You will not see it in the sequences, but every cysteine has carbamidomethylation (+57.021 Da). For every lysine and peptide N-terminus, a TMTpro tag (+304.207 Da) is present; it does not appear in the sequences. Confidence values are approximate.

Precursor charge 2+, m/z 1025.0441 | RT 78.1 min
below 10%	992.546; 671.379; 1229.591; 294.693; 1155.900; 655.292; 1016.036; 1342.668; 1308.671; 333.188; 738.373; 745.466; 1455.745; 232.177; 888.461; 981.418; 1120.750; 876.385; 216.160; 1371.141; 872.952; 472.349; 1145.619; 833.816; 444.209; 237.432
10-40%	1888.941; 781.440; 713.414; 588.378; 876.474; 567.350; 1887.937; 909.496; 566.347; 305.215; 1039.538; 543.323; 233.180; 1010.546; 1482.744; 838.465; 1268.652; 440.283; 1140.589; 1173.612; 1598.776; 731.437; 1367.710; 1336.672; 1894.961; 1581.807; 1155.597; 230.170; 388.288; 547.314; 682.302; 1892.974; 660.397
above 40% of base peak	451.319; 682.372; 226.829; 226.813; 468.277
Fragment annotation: y(1) at 451.319; y(2) at 566.347; y(3) at 713.414; y(4) at 876.474; y(5) at 1039.538; y(6) at 1140.589; y(8) at 1268.652; y(9) at 1367.710; y(10) at 1482.744; y(11) at 1581.807; b(1) at 468.277; b(2) at 567.350; b(3) at 682.372; b(4) at 781.440; b(5) at 838.465; b(6) at 909.496; b(7) at 1010.546; b(8) at 1173.612; b(9) at 1336.672; b(11) at 1598.776; b(7)-H2O at 992.546; b(8)-H2O at 1155.597; a(1) at 440.283; a(8) at 1145.619; a(9) at 1308.671; precursor-H2O++ at 1016.036; tag ion at 305.215
Match: YVDVGATYYFN[Deamidated]K 99%
Modified residues: deamidation on N11 | Elemental formula: C85[13C]14H143N15[15N]4O27 | Cleavages seen: 11 of 11 | Measured neutral mass: 2048.074 Da | Order not shown by the fragments: none

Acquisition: Protease used: trypsin. For these measurements the instrument was Orbitrap Fusion Lumos.